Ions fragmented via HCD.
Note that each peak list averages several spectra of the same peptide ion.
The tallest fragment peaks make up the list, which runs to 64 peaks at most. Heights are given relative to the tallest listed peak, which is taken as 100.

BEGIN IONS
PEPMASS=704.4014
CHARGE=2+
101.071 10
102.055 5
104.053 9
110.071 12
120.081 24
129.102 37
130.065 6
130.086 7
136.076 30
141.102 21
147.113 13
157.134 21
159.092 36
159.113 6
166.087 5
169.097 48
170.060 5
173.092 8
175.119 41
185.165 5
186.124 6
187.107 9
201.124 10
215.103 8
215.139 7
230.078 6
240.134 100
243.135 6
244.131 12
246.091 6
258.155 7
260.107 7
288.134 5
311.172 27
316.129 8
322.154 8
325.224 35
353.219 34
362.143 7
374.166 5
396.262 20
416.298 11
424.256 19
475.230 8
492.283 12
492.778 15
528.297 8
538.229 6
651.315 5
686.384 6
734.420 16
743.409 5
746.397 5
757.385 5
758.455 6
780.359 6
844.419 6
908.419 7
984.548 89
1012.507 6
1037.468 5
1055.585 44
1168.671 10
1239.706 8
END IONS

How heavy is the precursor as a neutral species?
Taking the proton mass 1.00728 off the m/z and then multiplying by 2 gives 1406.788 Da.

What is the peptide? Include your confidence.
PAAIAPEINDKIR
Certainty: 99%

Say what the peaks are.
175.119 [y1]; 416.298 [y3]; 758.455 [y6]; 984.548 [y8]; 492.778 [y8 2+]; 1055.585 [y9]; 528.297 [y9 2+]; 1168.671 [y10]; 1239.706 [y11]; 169.097 [b2]; 240.134 [b3]; 353.219 [b4]; 424.256 [b5]; 141.102 [a2]; 325.224 [a4]; 396.262 [a5]; 215.139 [int EI-CO]; 230.078 [int ND]; 243.135 [int EI]; 244.131 [int DK]; 102.055 [E immonium]

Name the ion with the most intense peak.
The m/z 240.134 peak is b3, meaning the first 3 residues (PAA), charge 1+.

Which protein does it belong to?
D-alanine--D-alanine ligase A (ddlA, P0A6J8), residues 271 to 283.

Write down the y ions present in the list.
y1, y3, y6, y8, y9, y10 and y11.

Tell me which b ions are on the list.
b2, b3, b4 and b5.